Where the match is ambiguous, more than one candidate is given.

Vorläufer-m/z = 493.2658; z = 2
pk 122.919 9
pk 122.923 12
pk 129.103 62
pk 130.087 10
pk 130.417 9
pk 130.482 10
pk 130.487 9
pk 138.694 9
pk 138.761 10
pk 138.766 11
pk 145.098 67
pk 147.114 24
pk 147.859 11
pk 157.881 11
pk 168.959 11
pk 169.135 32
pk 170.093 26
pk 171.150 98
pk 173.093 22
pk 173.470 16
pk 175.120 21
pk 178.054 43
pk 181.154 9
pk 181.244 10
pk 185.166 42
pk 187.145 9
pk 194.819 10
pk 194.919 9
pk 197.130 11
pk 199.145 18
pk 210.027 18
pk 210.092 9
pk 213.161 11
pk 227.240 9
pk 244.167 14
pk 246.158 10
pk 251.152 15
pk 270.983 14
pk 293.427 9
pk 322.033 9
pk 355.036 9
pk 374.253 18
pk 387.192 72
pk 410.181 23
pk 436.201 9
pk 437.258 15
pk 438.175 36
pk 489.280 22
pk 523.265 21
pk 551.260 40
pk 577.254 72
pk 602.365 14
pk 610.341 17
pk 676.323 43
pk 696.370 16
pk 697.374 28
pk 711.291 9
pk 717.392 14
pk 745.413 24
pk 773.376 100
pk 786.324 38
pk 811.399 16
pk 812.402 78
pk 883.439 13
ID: VLPVC[Carbamidomethyl]QNR (confidence 0.98)
PTMs: carbamidomethylation on C5
Elemental formula: C41H72N14O12S
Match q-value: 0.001
From protein: Large ribosomal subunit protein uL24 (rplX, Q1Q146)
Observed mass: 984.517 Da
Peptide ends: one end was not made by the enzyme
Stretches of unproven order: V1-L2, C5-Q6
Annotated peaks: 175.120 is y1, 185.166 is a2, 213.161 is b2, 387.192 is y6(2+), 577.254 is y4, 676.323 is y5, 697.374 is b6, 773.376 is y6

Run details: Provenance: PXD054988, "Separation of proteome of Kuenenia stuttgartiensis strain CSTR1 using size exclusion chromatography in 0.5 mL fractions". The sample derives from Candidatus Kuenenia stuttgartensis. The sample: run type: fraction series; strain: CSTR1; material: cell extract; extract: size exclusion fraction F4 (0.5 mL); fraction: F4. Proteins were subjected to digestion with trypsin. Acquisition details: instrument Orbitrap Fusion, fragmentation HCD.